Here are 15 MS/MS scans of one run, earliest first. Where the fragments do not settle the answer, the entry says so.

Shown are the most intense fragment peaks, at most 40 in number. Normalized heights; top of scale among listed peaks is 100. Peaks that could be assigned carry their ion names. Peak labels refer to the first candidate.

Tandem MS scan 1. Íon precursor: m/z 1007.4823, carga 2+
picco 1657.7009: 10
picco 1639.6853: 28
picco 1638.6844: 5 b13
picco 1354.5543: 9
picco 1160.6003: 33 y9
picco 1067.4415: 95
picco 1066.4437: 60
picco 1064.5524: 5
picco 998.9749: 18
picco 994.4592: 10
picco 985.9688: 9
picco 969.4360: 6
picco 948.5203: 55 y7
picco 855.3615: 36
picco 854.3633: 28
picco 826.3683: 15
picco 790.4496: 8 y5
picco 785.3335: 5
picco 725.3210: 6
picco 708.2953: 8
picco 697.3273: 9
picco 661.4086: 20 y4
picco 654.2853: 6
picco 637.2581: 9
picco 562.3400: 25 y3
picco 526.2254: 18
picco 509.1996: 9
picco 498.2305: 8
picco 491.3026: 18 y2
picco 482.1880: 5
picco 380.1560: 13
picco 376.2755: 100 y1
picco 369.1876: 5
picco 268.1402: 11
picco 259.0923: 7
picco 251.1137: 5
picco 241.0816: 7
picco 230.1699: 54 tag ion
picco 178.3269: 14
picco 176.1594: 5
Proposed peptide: [+229.1629]-EEQAEPDGTEVADK[+229.1629], carrying a potassium ion in place of a proton (+37.956 Da) at an undetermined site
Probability: 90%

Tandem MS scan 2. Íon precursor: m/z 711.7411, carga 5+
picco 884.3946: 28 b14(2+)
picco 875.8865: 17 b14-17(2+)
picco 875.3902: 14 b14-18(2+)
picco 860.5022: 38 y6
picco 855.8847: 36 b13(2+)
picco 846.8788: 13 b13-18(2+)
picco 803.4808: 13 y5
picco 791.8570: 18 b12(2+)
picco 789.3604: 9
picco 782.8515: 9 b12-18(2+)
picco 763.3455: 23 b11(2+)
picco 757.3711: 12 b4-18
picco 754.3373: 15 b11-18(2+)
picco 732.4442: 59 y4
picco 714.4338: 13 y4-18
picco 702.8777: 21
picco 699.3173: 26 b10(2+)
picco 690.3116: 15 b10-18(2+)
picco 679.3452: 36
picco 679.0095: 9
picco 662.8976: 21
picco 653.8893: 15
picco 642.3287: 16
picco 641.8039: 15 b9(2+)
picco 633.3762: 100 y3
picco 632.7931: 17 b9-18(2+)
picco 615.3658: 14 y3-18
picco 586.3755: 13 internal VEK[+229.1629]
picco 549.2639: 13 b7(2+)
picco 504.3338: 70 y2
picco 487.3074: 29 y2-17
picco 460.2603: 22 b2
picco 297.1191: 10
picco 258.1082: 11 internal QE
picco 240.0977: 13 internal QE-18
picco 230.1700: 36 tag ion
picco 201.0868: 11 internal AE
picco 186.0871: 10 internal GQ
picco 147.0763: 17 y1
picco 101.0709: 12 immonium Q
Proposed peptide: [+229.1629]-ETPW[+31.9898]HGQGQDQGQGPSQESAAEQGAVEK[+229.1629]Q
Probability: 85%
Precursor error: -0.6 ppm

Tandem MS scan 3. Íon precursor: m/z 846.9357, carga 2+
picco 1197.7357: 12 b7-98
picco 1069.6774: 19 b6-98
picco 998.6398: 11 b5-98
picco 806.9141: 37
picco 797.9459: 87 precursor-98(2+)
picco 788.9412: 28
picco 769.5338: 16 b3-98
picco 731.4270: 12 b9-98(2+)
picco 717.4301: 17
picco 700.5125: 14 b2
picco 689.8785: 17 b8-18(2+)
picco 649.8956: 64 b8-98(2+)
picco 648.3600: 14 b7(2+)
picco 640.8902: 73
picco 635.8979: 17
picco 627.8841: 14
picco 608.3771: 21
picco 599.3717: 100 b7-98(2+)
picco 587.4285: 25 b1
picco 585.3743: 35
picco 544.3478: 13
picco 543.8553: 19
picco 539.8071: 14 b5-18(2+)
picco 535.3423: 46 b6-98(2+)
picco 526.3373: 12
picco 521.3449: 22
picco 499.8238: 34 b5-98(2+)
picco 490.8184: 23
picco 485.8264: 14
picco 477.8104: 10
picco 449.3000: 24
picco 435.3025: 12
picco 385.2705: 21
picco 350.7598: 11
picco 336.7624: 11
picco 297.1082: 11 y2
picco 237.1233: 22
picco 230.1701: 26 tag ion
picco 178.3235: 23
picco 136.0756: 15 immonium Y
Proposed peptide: [+229.1629]-K[+229.1629]IS[+79.9663]QTAQTYD
Probability: 98%
Precursor error: +1.9 ppm

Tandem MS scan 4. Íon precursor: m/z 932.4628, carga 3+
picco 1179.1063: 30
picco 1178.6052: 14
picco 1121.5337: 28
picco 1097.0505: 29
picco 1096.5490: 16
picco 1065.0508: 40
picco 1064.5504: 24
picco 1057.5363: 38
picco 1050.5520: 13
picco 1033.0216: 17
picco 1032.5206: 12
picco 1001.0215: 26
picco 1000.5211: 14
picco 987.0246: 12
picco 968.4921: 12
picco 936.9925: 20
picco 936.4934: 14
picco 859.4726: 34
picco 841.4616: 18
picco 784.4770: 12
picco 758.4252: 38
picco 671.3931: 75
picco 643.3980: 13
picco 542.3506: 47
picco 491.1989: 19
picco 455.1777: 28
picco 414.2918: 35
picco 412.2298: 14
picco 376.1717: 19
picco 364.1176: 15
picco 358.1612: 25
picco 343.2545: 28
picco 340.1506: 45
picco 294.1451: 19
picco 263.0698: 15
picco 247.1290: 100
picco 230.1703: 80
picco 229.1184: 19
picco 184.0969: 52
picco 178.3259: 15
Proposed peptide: unassigned

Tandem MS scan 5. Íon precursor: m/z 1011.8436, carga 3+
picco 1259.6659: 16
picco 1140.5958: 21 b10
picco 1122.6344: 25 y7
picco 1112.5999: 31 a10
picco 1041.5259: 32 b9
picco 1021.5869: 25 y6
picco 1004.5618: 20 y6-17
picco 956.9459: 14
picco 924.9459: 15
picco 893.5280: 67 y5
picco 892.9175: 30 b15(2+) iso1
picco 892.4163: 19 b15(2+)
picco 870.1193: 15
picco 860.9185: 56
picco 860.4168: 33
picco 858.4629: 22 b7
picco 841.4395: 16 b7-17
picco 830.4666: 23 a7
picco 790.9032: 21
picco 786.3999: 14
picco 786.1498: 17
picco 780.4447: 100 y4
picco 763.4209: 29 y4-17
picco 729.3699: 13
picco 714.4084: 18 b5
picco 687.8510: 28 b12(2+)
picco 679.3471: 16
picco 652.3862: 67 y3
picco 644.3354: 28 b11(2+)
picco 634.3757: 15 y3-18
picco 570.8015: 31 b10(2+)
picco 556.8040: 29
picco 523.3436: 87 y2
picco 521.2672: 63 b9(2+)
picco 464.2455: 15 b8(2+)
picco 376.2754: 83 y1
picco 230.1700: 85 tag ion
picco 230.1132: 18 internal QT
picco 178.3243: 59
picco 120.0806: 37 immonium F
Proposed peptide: [+229.1629]-RAGAEGSS[-18.0106]NVFSM[+15.9949]FDQTQIQEFK[+229.1629]
Probability: 85%
Precursor error: +0.7 ppm

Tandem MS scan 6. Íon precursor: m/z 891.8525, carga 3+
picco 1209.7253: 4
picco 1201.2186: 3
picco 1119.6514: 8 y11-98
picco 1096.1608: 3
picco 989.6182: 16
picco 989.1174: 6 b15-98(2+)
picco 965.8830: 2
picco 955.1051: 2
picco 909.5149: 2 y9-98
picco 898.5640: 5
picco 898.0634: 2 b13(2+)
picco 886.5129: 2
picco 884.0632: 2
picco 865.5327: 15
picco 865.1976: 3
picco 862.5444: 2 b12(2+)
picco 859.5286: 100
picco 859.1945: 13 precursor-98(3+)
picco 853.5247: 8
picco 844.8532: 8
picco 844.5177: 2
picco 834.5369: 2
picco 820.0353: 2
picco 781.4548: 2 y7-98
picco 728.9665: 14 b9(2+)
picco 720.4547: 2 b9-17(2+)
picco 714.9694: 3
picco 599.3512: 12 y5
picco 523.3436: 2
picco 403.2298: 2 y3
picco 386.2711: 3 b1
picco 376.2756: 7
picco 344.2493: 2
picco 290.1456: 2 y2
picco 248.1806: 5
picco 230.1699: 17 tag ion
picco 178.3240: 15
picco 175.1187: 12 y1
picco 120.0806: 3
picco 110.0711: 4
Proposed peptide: [+229.1629]-RTPTTLSIK[+229.1629]PLGAIS[+79.9663]PVLN[+0.9840]R
Probability: 80%

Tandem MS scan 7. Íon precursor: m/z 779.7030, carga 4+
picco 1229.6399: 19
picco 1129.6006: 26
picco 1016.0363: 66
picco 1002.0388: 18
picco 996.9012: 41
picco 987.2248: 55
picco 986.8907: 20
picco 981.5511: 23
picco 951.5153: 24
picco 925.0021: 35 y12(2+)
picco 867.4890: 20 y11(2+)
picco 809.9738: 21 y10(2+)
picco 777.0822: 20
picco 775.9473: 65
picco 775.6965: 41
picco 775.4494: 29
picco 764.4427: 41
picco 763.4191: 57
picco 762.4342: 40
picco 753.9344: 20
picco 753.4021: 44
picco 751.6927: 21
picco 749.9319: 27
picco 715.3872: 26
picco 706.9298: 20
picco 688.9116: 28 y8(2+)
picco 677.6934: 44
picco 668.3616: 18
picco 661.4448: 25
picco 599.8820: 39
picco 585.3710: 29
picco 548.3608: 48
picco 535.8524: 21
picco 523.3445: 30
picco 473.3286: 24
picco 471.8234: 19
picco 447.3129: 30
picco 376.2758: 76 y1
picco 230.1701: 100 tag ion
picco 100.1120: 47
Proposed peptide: [+229.1629]-T[-18.0106]K[+229.1629]LEQQVDDLEGSLEQEK[+229.1629]K[+229.1629]
Probability: 25%
Other possibilities: [+229.1629]-TK[+229.1629]LE[-18.0106]QQVDDLEGSLEQEK[+229.1629]K[+229.1629], 10%
Same sequence; the site is what is uncertain.

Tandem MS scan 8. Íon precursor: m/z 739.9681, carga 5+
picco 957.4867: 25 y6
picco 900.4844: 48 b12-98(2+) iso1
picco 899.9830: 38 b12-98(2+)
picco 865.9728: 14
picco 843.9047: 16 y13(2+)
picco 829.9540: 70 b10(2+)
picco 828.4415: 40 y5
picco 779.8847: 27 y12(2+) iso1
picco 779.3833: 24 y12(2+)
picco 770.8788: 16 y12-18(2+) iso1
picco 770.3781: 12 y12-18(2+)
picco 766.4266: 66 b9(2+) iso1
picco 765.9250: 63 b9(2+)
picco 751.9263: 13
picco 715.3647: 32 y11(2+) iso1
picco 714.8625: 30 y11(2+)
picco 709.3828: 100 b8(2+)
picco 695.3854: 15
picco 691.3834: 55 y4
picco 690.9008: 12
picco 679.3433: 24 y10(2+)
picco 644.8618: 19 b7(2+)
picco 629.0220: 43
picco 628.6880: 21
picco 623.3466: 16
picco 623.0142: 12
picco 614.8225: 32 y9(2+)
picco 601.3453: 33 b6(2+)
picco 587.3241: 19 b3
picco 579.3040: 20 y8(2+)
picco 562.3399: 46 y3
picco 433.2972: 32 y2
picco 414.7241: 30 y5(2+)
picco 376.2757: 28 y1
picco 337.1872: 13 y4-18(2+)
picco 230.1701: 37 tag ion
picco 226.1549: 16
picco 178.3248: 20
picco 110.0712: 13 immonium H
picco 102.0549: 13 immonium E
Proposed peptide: [+229.1629]-Q[+0.9840]IDQEK[+229.1629]SELQAS[+79.9663]LEEAEASLEHEEGK[+229.1629]
Probability: 90%
Precursor error: -0.8 ppm

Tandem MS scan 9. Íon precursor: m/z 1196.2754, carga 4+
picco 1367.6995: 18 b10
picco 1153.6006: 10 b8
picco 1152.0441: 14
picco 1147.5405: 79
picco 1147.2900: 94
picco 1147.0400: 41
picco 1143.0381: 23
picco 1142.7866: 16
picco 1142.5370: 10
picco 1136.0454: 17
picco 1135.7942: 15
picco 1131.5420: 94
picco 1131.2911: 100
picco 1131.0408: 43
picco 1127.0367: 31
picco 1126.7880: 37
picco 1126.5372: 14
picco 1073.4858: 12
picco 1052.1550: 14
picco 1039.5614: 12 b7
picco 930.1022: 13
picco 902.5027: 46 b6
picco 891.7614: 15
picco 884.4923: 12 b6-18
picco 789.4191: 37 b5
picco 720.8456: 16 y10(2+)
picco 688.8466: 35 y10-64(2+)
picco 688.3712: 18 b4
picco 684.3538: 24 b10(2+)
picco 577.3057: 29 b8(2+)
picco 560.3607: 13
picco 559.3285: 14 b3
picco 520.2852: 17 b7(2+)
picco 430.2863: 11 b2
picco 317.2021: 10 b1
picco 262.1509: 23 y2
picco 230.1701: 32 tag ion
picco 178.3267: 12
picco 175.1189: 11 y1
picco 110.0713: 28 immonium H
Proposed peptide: [+229.1629]-SLEETLHNVDLS[+79.9663]S[+79.9663]DDELPRDEEALEDSAEEK[+229.1629]M[+15.9949]EESR picked at isotope +1
Probability: 50%
Other possibilities: [+229.1629]-SLEETLHNVDLSS[+79.9663]DDELPRDEEALEDS[+79.9663]AEEK[+229.1629]M[+15.9949]EESR picked at isotope +1, 20%; [+229.1629]-SLEETLHNVDLS[+79.9663]SDDELPRDEEALEDS[+79.9663]AEEK[+229.1629]M[+15.9949]EESR picked at isotope +1, 10%
Same sequence; the site is what is uncertain.

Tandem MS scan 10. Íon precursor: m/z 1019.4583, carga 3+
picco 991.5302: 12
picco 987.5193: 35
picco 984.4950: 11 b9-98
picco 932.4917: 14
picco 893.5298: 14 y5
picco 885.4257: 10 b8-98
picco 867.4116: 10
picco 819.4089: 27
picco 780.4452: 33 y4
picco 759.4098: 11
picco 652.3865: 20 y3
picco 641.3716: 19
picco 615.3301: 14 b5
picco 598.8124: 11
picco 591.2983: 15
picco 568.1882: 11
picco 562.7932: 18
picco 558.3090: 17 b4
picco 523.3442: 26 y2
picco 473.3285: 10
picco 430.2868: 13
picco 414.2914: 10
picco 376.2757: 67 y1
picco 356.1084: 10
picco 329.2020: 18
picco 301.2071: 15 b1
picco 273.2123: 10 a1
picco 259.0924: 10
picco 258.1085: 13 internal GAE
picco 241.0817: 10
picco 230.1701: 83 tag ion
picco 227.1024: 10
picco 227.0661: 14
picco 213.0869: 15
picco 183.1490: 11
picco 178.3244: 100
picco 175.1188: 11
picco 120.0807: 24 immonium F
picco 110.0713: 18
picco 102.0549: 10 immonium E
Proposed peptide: [+229.1629]-AGAEGSS[+79.9663]NVFS[+79.9663]M[+15.9949]FDQTQIQEFK[+229.1629] picked at isotope +1
Probability: 30%
Other possibilities: [+229.1629]-AGAEGS[+79.9663]SNVFS[+79.9663]M[+15.9949]FDQTQIQEFK[+229.1629] picked at isotope +1, 25%; [+229.1629]-AGAEGSS[+79.9663]NVFSM[+15.9949]FDQT[+79.9663]QIQEFK[+229.1629] picked at isotope +1, 15%; [+229.1629]-AGAEGS[+79.9663]SNVFSM[+15.9949]FDQT[+79.9663]QIQEFK[+229.1629] picked at isotope +1, 15%
Same sequence; the site is what is uncertain.

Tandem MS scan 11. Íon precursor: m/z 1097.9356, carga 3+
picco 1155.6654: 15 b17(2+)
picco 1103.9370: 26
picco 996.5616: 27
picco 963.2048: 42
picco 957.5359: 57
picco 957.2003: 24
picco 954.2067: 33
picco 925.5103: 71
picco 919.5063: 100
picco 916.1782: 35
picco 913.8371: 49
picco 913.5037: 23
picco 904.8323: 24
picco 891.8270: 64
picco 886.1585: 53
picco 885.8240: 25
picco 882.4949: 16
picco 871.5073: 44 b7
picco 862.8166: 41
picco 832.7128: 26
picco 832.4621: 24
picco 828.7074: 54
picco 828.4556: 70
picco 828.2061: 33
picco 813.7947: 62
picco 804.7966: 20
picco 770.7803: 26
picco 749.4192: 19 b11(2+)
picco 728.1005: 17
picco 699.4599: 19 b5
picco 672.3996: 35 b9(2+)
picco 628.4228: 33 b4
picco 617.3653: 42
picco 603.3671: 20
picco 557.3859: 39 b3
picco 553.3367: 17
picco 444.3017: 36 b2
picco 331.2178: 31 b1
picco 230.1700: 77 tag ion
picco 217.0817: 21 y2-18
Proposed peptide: [+229.1629]-TLLAAGDK[+229.1629]DGD[-18.0106]GK[+229.1629]IGVEEFSTLVAES
Probability: 30%

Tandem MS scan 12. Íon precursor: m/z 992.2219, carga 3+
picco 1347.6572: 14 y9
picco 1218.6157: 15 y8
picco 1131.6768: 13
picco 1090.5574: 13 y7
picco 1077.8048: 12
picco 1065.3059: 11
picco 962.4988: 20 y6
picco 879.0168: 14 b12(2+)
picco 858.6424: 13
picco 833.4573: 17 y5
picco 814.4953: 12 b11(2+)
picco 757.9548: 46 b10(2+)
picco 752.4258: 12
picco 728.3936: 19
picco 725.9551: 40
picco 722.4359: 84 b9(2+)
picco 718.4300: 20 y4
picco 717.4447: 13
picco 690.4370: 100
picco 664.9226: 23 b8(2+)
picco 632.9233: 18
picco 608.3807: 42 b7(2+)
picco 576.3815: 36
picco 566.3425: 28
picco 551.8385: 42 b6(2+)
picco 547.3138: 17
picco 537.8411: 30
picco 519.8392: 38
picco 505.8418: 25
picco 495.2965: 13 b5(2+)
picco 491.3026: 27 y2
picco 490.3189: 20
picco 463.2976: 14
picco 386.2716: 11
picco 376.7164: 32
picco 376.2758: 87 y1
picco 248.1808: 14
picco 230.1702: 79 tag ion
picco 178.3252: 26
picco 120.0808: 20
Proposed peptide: [+229.1629]-K[+229.1629]TPM[+15.9949]GIILDALEQQEDNIN[+0.9840]K[+229.1629]
Probability: 75%
Other possibilities: [+229.1629]-K[+229.1629]TPM[+15.9949]GIILDALEQQEDN[+0.9840]INK[+229.1629], 20%
Same sequence; the site is what is uncertain.

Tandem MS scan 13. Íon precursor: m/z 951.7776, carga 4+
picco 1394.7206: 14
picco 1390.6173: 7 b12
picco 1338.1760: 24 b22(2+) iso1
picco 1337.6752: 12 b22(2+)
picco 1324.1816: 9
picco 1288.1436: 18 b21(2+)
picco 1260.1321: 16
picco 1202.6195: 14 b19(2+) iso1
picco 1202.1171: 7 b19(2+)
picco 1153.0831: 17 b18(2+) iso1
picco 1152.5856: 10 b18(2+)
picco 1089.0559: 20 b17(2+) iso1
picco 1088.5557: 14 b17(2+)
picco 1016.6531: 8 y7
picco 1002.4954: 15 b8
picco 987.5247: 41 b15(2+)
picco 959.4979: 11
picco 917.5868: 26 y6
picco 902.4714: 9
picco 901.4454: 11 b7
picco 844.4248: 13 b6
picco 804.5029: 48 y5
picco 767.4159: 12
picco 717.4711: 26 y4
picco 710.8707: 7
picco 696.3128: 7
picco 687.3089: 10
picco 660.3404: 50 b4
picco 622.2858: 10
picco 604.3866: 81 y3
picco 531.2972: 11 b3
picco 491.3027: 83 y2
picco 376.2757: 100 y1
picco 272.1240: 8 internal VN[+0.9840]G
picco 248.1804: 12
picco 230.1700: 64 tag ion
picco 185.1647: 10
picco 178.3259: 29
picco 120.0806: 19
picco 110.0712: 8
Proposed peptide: [+229.1629]-ATEEPSGTGSDELIK[+229.1629]SDQVN[+0.9840]GVLVLSLLDK[+229.1629] picked at isotope +1
Probability: 85%

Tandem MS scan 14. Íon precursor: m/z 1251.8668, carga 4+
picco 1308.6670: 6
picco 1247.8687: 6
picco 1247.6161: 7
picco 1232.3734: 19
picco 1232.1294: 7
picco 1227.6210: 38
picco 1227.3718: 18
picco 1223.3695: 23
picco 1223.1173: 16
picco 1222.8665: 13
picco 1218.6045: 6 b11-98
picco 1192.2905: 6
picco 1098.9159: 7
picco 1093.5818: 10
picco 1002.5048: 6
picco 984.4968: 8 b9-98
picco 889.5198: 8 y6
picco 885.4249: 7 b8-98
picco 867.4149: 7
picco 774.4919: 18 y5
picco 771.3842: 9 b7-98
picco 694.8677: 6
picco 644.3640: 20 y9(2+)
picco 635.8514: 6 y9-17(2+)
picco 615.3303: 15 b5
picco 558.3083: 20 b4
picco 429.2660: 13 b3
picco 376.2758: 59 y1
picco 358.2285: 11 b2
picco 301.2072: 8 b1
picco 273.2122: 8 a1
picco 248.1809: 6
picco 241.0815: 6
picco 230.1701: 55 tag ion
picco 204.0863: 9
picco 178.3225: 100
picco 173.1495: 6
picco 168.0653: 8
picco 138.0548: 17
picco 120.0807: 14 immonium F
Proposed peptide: [+229.1629]-AGAEGSS[+79.9663]NVFSMFDQTQIQEFK[+229.1629]EAFTVIDQNRDGIIDK[+229.1629] picked at isotope +1
Probability: 25%
Other possibilities: [+229.1629]-AGAEGS[+79.9663]SNVFSMFDQTQIQEFK[+229.1629]EAFTVIDQNRDGIIDK[+229.1629] picked at isotope +1, 20%; [+229.1629]-AGAEGSSNVFS[+79.9663]MFDQTQIQEFK[+229.1629]EAFTVIDQNRDGIIDK[+229.1629] picked at isotope +1, 15%; [+229.1629]-AGAEGSSNVFS[+79.9663]MFDQ[+0.9840]TQIQEFK[+229.1629]EAFTVIDQNRDGIIDK[+229.1629], 5%

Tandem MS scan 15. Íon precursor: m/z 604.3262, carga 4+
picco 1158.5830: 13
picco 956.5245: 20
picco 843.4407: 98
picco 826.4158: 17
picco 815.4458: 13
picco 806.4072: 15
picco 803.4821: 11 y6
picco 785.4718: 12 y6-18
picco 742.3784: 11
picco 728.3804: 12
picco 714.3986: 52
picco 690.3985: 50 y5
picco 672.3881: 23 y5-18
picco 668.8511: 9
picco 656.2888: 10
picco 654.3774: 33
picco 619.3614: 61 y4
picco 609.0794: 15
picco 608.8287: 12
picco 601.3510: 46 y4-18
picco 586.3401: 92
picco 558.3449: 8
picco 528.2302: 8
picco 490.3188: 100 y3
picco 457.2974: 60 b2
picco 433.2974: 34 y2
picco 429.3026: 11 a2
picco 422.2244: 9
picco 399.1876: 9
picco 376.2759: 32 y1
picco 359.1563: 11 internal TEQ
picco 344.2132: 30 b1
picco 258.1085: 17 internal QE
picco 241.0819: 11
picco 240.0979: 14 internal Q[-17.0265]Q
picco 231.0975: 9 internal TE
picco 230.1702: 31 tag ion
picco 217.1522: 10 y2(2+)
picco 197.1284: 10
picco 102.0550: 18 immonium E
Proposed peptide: [+229.1629]-NLQ[-17.0265]QEISDLTEQIAEGGK[+229.1629]
Probability: 15%
Other possibilities: [+229.1629]-NLQQ[-17.0265]EISDLTEQIAEGGK[+229.1629], 15%
Same sequence; the site is what is uncertain.

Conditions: The sample under study is from Mus musculus. Sample conditions: strain: C57BL/6J; material: quadriceps muscle; extract: TiO2 phosphopeptide enrichment (acetyl-lysine flow-through); sex: male; mixed groups: young, aged, aged + Corylin, pooled reference. The enzyme used for digestion was trypsin. Mass spectrometer used: Orbitrap Fusion Lumos.